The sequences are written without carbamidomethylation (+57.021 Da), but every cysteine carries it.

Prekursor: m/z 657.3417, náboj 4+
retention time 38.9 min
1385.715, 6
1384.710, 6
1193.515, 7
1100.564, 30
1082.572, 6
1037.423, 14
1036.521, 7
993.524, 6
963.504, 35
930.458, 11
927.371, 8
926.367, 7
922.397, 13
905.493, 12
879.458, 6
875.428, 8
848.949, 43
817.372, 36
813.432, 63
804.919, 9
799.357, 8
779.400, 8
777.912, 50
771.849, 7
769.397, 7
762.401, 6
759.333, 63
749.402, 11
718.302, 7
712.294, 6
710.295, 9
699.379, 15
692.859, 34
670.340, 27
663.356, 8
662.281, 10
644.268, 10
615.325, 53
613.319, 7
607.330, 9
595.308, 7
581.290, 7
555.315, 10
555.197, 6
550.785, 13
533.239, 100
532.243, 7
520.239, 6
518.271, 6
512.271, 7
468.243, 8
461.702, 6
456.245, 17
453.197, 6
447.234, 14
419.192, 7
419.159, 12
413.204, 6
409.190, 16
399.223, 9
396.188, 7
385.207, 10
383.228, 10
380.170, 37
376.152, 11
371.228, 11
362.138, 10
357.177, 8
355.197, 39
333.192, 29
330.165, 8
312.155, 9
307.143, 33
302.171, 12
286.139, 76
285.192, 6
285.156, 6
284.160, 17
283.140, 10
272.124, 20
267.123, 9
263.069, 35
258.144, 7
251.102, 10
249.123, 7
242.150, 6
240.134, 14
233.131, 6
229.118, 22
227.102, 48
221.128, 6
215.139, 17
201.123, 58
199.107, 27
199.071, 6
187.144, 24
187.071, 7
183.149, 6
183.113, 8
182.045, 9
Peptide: VADLGVDM(+15.99)LAAGIGNIHGKYPANWK
Estimated probability: 99%
Modifications: oxidation on M8 | Monoisotopic mass: 2625.3373 Da | Mass error: +0.1 ppm | Share of listed intensity explained: 44% | Backbone bonds with an ion: 18 of 24 | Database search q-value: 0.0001 | Source protein: Fructose-1,6-bisphosphate aldolase, class II (fba, C7G5D8) | Order not shown by the fragments: V1-D3, G14-N15, G18-Y20, W24-K25
Assigned peaks: 333.192 is y2 | 447.234 is y3 | 518.271 is y4 | 615.325 is y5 | 963.504 is y8 | 1100.564 is y9 | 550.785 is y9++ | 607.330 is y10++ | 1384.710 is y12 | 692.859 is y12++ | 749.402 is y13++ | 777.912 is y14++ | 813.432 is y15++ | 848.949 is y16++ | 905.493 is y17++ | 1036.521 is y19++ | 286.139 is b3 | 399.223 is b4 | 456.245 is b5 | 555.315 is b6 | 670.340 is b7 | 817.372 is b8 | 930.458 is b9 | 769.397 is y14-NH3++ | 804.919 is y15-NH3++ | 258.144 is a3 | 371.228 is a4 | 242.150 is int. AGI | 272.124 is int. GVD | 283.140 is int. PAN | 285.156 is int. IGN | 357.177 is int. ADLG | 362.138 is int. VDM(+15.99) | 376.152 is int. DM(+15.99)L | 385.207 is int. DLGV | 419.159 is int. GVDM(+15.99) | 1385.715 is y12 M+1

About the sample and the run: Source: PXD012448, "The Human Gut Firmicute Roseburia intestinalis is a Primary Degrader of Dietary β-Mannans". Organism of origin: Roseburia intestinalis L1-82. Sample details: strain: L1-82; genome: PRJNA30005; medium: YCFA with 0.5% glucose; time: mid-exponential phase. Cleavage enzyme: trypsin. Recorded with HCD fragmentation (instrument: Q Exactive).